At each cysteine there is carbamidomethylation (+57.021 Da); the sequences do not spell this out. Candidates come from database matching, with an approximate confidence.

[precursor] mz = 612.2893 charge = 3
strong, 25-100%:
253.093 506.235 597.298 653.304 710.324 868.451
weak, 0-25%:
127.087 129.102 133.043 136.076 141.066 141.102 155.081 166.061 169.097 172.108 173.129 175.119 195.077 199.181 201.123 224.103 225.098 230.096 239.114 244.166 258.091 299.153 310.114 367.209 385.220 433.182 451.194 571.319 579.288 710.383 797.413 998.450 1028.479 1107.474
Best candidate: DHGPVFGPCASLPDHTK
How sure: high
Elemental formula: C80H119N23O25S
Theoretical neutral mass: 1833.8468 Da
Mass error: -0.4 ppm
Intensity explained: 80%
Fragment annotation: {"385.22": "y3 +HTK", "597.30": "y5 +PD", "299.15": "y5²⁺", "710.38": "y6 +L", "797.41": "y7 +S", "868.45": "y8 +A", "1028.48": "y9 +C", "253.09": "b2 +DH", "310.11": "b3 +G", "506.24": "b5 +PV", "653.30": "b6 +F", "710.32": "b7 +G", "129.10": "y1-H2O", "367.21": "y3-H2O", "579.29": "y5-H2O", "1107.47": "b11-H2O", "225.10": "a2", "127.09": "int. GP-CO", "155.08": "int. GP", "173.13": "int. SL-CO", "201.12": "int. SL", "230.10": "int. PC-CO", "239.11": "int. HT", "258.09": "int. PC", "451.19": "int. PDHT", "133.04": "imm. C(cam)"}

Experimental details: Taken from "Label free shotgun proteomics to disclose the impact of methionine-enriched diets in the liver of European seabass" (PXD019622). The sample was sourced from Dicentrarchus labrax. Sample conditions: material: liver; time: 85 days of feeding. Proteins were cut into peptides with trypsin. The mass spectrometer was Q Exactive.